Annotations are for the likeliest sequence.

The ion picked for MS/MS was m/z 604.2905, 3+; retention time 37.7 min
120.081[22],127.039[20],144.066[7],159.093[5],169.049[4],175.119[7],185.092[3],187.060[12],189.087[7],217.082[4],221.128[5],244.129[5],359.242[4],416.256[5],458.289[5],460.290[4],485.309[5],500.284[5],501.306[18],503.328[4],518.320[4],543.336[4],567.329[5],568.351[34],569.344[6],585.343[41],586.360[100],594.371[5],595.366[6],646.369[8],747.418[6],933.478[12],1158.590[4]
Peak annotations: 120.08 [immonium F], 933.48 [y_8], 646.37 [y_5], 175.12 [y_1], 189.09 [a_2], 747.42 [y_6], 159.09 [immonium W], 1158.59 [y_10], 359.24 [y_3], 217.08 [b_2], 460.29 [y_4]
Peptide candidates:
- DTFTTSPQGETWTAIR [very high, 99%]
Calculated mass: 1809.8533 Da

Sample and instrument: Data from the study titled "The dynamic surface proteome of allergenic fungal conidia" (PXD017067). Conditions of this sample: material: resting conidia. Protease for the digest: trypsin. Instrument: Q Exactive.